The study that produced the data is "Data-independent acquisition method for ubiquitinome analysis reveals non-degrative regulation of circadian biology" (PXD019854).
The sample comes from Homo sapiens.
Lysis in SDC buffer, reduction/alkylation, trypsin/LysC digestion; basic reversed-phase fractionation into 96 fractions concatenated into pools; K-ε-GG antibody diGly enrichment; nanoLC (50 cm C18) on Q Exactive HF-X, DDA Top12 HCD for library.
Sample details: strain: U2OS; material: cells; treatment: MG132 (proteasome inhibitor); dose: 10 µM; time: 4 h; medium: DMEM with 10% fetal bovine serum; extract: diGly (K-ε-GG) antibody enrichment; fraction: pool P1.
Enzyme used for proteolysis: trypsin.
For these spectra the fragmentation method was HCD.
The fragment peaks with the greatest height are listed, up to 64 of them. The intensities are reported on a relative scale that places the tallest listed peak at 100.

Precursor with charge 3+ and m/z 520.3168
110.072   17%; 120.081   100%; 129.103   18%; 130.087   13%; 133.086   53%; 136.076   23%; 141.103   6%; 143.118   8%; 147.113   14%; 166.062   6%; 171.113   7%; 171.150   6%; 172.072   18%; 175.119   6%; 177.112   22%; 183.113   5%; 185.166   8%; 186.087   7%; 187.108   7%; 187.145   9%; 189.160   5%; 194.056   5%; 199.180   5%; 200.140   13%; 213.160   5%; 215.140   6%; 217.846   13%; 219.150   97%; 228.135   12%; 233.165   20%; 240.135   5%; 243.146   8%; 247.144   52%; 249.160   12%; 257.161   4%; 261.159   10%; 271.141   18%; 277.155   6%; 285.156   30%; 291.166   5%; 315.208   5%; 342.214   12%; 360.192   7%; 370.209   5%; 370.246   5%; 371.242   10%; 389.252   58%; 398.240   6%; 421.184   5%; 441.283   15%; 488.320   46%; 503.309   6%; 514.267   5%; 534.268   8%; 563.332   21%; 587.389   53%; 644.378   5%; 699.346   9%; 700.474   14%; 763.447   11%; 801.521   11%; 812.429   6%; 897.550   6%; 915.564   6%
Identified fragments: 120.08 [immonium F], 129.10 [y1-H2O], 130.09 [y1-NH3], 143.12 [IG-CO internal], 147.11 [y1], 171.11 [IG internal], 172.07 [GN internal], 185.17 [LV-CO internal], 187.15 [TL-CO internal], 200.14 [NL-CO internal], 213.16 [LV internal], 215.14 [TL internal], 219.15 [a2], 228.14 [NL internal], 233.17 [FI-CO internal], 247.14 [b2], 261.16 [FI internal], 285.16 [IGN internal], 342.21 [VK[GG] internal], 371.24 [y2-H2O], 389.25 [y2], 398.24 [IGNL internal], 441.28 [VVK[GG] internal], 488.32 [y3], 514.27 [b5-NH3], 563.33 [y9-NH3²⁺], 587.39 [y4], 644.38 [b6], 700.47 [y5], 801.52 [y6], 897.55 [y7-H2O], 915.56 [y7]
Candidate sequences:
* VFIGNLNTLVVK[GG]K (confidence 99%)
Mass error: +2.8 ppm | Share of listed intensity explained: 69% | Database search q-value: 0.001 | Order not shown by the fragments: V1-F2, I3-L6